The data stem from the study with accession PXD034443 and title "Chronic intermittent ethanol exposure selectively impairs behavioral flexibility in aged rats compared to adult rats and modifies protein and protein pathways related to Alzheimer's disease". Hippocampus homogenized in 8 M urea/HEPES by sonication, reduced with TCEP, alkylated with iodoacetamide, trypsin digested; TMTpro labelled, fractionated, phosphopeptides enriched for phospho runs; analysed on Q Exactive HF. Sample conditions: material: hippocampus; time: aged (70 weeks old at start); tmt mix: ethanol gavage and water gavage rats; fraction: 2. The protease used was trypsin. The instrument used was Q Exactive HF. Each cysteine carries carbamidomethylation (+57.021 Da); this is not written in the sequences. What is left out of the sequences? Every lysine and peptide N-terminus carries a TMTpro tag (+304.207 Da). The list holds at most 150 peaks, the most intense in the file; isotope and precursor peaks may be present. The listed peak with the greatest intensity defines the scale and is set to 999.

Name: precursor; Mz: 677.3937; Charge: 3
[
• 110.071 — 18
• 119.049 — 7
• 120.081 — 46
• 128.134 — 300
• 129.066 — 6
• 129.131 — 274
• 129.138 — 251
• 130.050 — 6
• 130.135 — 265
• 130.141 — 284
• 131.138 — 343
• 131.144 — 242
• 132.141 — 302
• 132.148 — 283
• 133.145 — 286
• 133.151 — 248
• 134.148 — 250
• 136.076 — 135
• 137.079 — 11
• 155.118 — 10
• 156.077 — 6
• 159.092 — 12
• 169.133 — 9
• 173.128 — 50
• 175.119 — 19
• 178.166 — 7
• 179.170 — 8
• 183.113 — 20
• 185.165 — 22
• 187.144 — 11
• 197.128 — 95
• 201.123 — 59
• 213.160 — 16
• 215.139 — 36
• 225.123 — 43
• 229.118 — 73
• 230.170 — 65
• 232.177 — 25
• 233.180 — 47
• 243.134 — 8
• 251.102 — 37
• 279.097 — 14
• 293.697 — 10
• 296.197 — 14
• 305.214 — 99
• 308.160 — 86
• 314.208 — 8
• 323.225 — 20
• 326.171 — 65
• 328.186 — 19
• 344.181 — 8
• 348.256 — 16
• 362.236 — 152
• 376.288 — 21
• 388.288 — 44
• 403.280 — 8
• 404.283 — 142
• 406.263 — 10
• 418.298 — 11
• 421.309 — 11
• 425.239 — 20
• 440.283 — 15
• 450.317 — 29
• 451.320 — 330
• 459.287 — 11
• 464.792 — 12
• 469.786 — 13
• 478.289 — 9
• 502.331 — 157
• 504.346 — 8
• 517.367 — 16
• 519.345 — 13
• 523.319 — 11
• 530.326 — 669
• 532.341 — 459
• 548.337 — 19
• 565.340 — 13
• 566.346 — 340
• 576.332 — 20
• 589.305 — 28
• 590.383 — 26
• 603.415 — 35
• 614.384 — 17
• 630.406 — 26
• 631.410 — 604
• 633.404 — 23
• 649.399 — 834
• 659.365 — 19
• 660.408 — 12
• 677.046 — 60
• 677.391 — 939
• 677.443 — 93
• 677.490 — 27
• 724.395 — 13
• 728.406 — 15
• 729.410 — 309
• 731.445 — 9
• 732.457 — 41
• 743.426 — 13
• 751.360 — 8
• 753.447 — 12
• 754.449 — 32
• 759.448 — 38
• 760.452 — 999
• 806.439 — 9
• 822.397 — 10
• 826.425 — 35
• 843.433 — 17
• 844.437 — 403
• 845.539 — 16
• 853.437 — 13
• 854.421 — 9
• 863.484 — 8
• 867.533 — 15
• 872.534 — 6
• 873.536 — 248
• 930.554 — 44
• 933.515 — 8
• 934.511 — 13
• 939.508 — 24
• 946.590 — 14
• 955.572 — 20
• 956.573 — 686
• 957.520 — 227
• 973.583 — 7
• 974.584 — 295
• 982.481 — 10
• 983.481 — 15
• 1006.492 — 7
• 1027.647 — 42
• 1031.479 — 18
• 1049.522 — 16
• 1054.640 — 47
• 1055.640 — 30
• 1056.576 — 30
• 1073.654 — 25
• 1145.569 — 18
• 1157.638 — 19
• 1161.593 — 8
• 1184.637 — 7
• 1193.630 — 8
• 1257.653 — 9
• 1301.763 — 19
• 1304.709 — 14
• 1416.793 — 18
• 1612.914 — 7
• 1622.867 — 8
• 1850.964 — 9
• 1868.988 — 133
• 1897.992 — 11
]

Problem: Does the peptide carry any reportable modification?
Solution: The answer is no.

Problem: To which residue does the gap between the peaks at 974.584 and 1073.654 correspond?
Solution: Between the peaks lies a gap of 99.070, matching valine (V), for which the residue mass is 99.068.

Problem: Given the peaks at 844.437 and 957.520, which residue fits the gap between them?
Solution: The gap amounts to 113.083; the matching residue is leucine or isoleucine (L/I) at residue mass 113.084.

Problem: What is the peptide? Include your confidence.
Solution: VQVELTVLDYDK
Match confidence: 99%

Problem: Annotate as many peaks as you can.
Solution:
- reporter ion, 128.134
- reporter ion, 129.131
- reporter ion, 129.138
- reporter ion, 130.135
- reporter ion, 130.141
- reporter ion, 131.138
- reporter ion, 131.144
- reporter ion, 132.141
- reporter ion, 132.148
- reporter ion, 133.145
- reporter ion, 133.151
- reporter ion, 134.148
- imm Y, 136.076
- imm Y isotope, 137.079
- internal TV-CO, 173.128
- internal TV-H2O, 183.113
- internal VL-CO, 185.165
- internal LT-CO, 187.144
- internal LT-H2O, 197.128
- internal TV, 201.123
- internal VL, 213.160
- internal LT, 215.139
- internal EL-H2O, 225.123
- internal VE, 229.118
- internal EL, 243.134
- internal DY-CO, 251.102
- internal DY, 279.097
- internal LTV-H2O, 296.197
- whole tag, 305.214
- internal LTV, 314.208
- internal ELT-H2O, 326.171
- internal VLD, 328.186
- internal ELT, 344.181
- a1, 376.288
- b1, 404.283
- y1, 451.320
- a2, 504.346
- b2, 532.341
- y2-H2O, 548.337
- y2, 566.346
- a3, 603.415
- b3-NH3, 614.384
- b3, 631.410
- p+++, 677.391
- y3, 729.410
- a4, 732.457
- b4-NH3, 743.426
- b4, 760.452
- y4-H2O, 826.425
- y4, 844.437
- a5, 845.539
- b5, 873.536
- y5-H2O, 939.508
- a6, 946.590
- b6-H2O, 956.573
- y5, 957.520
- b6, 974.584
- b7, 1073.654
- y7, 1157.638
- b9, 1301.763